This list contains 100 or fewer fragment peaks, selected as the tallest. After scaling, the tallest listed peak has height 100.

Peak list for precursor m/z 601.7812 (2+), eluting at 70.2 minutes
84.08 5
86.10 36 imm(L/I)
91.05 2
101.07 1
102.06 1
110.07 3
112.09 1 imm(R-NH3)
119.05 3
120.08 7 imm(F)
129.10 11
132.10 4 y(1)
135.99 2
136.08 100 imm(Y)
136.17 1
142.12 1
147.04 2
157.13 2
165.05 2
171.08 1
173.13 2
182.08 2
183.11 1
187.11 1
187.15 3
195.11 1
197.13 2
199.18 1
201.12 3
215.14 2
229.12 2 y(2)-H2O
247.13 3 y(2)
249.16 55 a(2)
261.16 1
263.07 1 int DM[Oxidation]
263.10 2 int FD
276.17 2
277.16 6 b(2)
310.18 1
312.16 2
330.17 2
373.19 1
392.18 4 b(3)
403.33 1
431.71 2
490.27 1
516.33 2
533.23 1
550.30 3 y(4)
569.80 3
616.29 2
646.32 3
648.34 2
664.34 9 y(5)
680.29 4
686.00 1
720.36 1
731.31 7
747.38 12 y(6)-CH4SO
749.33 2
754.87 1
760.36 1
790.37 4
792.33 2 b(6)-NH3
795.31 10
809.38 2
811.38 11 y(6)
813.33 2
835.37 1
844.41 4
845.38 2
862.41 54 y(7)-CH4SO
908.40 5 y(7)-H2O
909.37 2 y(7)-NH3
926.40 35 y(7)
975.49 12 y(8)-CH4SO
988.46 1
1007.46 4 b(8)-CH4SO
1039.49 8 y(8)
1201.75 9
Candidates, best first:
1) YLDM[Oxidation]NRFDL (99%)
Mods: oxidation on M4; Molecular formula: C53H79N13O17S; Mass error: +3.4 ppm; Share of listed intensity explained: 73%; Cleavages seen: 7 of 8; Organism: Homo sapiens; Neutral mass: 1201.548 Da; Residues the ladder does not order: R6-F7

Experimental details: The sample material stems from Homo sapiens. Recorded for this sample: extract: MHC class I immunoprecipitated peptides. These peptides were analyzed without prior protease digestion. Instrument | orbitrap.